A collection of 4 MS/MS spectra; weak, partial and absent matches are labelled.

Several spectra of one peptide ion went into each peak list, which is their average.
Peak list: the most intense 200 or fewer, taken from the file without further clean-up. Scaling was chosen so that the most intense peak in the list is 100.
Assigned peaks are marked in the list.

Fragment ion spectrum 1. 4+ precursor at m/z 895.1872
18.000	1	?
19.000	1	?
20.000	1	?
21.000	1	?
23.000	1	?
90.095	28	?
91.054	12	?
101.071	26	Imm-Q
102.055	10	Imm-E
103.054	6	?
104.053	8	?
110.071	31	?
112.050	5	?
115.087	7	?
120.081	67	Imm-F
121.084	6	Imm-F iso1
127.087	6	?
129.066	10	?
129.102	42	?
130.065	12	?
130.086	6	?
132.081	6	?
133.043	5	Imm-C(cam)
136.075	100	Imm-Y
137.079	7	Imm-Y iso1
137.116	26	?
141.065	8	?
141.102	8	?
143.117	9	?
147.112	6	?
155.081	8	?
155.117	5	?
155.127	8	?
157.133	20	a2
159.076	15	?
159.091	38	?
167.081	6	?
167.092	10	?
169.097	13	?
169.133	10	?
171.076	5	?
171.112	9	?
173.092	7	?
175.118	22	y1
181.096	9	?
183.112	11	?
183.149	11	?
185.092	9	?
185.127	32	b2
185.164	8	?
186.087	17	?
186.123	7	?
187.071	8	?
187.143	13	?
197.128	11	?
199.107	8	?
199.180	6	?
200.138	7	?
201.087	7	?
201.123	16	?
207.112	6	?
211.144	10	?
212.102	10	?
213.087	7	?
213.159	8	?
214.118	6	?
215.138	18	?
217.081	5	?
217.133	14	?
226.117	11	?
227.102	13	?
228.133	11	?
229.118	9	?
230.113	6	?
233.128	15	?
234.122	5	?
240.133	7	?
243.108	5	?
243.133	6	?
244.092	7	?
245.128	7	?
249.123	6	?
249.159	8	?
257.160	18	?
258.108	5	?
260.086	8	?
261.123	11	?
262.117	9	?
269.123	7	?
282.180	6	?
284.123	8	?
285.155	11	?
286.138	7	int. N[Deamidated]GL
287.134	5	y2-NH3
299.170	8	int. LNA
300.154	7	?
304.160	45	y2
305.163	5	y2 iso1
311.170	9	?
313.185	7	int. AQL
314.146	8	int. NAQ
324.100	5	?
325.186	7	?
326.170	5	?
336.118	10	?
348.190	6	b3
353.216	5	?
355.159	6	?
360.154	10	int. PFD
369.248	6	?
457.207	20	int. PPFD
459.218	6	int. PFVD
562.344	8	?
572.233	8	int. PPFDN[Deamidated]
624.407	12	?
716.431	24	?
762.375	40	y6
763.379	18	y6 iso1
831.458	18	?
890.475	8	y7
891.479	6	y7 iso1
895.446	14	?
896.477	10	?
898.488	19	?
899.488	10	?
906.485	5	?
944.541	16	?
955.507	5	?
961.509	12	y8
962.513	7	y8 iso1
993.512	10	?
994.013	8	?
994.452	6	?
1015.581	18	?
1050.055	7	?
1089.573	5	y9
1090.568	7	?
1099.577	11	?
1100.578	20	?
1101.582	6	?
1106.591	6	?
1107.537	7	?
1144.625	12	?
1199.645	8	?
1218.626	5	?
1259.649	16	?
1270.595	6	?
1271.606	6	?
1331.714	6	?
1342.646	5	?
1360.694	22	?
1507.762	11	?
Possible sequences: {"ALYC[Carbamidomethyl]TEN[Deamidated]NPPFDN[Deamidated]GLLNAQLLQQAKPFVDER": 0.20, "ALYC[Carbamidomethyl]TENN[Deamidated]PPFDN[Deamidated]GLLNAQLLQQAKPFVDER": 0.20, "ALYC[Carbamidomethyl]TENNPPFDN[Deamidated]GLLN[Deamidated]AQLLQQAKPFVDER": 0.10}
The site of the modification is ambiguous.

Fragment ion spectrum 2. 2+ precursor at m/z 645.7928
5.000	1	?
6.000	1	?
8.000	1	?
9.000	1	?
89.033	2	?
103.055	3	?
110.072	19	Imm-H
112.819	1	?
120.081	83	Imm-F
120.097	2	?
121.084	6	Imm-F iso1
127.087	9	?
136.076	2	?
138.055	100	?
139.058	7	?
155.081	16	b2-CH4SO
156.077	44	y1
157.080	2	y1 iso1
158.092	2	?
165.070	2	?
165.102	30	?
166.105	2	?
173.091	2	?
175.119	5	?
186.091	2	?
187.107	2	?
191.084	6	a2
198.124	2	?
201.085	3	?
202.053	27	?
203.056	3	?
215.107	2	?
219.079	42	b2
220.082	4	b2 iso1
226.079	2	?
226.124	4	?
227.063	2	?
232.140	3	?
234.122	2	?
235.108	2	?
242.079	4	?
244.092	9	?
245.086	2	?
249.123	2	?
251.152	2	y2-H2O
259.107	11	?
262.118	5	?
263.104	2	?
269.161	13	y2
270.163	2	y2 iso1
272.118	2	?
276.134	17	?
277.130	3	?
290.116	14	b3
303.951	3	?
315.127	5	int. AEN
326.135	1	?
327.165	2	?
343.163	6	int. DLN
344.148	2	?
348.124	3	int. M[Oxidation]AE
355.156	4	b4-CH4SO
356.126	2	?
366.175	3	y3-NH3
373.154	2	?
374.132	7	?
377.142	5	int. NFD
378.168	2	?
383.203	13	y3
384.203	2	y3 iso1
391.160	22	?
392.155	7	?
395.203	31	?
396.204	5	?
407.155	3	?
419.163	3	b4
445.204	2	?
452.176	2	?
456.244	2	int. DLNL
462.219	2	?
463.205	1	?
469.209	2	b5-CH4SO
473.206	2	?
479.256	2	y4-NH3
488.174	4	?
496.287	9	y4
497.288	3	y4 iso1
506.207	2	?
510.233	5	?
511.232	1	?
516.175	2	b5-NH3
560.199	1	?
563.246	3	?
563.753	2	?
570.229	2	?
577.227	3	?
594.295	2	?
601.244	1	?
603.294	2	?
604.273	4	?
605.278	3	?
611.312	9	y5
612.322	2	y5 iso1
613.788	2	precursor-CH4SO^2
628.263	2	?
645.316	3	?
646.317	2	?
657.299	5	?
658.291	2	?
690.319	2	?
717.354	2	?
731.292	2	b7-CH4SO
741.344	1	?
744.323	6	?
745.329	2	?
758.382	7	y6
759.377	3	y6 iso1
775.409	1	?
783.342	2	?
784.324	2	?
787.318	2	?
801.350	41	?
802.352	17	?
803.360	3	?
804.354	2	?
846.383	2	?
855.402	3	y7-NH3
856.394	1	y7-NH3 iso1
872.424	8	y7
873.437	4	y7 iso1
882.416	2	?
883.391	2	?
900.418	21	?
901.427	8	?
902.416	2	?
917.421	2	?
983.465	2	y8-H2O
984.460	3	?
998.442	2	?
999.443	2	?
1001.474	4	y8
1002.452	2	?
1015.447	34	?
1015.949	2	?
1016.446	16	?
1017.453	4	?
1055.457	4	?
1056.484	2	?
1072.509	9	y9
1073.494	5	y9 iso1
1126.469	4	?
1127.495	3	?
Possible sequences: {"AM[Oxidation]AENFDLNLH": 0.99}
Elemental formula: C55H83N15O19S
Backbone bonds with an ion: 9 of 10
Probable co-eluting peptide: FQDVGSFDYGR (2+, m/z 645.79): 175.12 is y1, 232.14 is y2, 276.13 is b2, 391.16 is b3, 395.20 is y3, 510.23 is y4, 657.30 is y5, 744.32 is y6, 801.35 is y7, 900.42 is y8, 1015.45 is y9

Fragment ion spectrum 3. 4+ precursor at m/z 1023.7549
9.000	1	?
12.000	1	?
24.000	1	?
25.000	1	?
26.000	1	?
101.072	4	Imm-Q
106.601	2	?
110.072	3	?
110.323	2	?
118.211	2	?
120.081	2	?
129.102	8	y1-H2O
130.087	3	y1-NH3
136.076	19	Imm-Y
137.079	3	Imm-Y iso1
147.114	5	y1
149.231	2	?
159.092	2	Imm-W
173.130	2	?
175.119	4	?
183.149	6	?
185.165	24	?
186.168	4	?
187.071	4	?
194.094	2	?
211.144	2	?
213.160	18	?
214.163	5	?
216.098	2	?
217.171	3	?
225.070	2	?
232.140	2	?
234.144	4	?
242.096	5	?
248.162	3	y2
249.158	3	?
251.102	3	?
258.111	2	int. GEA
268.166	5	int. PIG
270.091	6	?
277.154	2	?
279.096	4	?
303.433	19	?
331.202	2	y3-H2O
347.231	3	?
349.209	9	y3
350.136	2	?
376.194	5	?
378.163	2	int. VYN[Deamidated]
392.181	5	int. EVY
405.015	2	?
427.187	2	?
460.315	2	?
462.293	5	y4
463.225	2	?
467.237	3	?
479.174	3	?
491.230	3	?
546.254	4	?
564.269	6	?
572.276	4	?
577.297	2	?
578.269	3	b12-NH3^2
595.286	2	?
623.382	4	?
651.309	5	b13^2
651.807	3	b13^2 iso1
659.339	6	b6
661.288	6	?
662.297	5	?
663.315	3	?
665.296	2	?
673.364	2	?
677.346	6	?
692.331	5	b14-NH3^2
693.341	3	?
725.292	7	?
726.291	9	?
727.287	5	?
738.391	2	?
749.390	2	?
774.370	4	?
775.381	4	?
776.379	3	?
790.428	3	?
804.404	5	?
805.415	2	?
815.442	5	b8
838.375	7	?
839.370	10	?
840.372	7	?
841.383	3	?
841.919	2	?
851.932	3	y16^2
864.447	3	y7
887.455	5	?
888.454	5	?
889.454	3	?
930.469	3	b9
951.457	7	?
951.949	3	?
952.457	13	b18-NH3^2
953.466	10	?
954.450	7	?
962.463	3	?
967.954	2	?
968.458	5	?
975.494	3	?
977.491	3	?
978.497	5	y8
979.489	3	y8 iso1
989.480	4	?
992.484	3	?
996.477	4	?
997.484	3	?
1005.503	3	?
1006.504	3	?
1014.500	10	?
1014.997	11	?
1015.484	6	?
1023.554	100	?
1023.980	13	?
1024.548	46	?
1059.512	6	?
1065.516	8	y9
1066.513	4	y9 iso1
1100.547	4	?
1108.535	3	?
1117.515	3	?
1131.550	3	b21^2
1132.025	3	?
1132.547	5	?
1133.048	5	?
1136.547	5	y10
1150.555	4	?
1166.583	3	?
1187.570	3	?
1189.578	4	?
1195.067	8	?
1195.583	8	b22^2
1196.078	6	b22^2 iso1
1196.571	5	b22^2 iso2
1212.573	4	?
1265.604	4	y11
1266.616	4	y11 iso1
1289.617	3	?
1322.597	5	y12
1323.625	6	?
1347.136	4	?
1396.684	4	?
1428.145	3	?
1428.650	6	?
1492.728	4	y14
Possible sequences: {"AKQIAM[Oxidation]GVDGANEVYN[Deamidated]EIRQGQPIGLGEASNDTWITTK": 0.70, "AKQIAM[Oxidation]GVDGAN[Deamidated]EVYNEIRQGQPIGLGEASNDTWITTK": 0.20}
The site of the modification is ambiguous.

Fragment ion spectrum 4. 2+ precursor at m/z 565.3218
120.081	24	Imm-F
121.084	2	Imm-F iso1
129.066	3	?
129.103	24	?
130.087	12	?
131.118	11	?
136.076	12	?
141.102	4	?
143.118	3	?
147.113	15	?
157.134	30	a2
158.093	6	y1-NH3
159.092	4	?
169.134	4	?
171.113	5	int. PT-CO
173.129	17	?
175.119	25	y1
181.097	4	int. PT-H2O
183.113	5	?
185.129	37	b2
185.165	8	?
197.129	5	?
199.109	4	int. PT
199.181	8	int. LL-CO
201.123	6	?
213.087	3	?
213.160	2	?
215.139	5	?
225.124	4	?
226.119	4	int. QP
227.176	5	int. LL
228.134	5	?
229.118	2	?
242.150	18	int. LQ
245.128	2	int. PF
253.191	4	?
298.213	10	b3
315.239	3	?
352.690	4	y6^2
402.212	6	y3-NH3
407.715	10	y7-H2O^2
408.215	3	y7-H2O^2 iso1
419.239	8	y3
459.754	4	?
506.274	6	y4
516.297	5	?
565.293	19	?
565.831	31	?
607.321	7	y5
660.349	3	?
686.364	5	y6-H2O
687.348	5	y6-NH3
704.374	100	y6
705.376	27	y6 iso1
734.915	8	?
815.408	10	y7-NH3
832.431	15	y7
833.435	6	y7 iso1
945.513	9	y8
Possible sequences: {"ALLQPTSPFR": 0.99}
Elemental formula: C52H84N14O14
Backbone bonds with an ion: 7 of 9

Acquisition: Derived from Escherichia coli. Method used for fragmentation: HCD.